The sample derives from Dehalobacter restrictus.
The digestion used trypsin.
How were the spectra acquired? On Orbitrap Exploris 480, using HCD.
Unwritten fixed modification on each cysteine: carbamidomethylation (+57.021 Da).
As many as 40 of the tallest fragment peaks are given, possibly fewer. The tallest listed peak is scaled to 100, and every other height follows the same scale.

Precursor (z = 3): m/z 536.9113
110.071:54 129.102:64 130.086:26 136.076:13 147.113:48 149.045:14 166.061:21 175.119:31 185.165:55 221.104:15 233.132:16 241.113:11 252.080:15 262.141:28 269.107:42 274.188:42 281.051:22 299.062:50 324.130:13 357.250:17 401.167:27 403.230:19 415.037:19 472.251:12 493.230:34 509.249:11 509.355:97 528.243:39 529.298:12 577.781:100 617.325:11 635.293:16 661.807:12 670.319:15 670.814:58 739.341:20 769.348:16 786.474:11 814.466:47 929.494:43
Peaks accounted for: 175.119 -> y1, 274.188 -> y2, 403.230 -> y3, 617.325 -> y5, 509.249 -> y8(2+), 577.781 -> y9(2+), 635.293 -> y10(2+), 670.814 -> y11(2+), 739.341 -> y12(2+), 493.230 -> y12(3+), 269.107 -> b2, 661.807 -> y11-H2O(2+), 241.113 -> a2, 324.130 -> internal HAN[+0.9840], 110.071 -> H immonium
Call: MHAN[+0.9840]HREDVDEVR
Certainty: 99%
Modified residues: deamidation on N4
Monoisotopic mass: 1607.7111 Da
Cleavages seen: 9 of 12
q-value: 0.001
Species: Dehalobacter restrictus
Observed mass: 1607.712 Da
Order taken from the database: R6-D8, V9-D10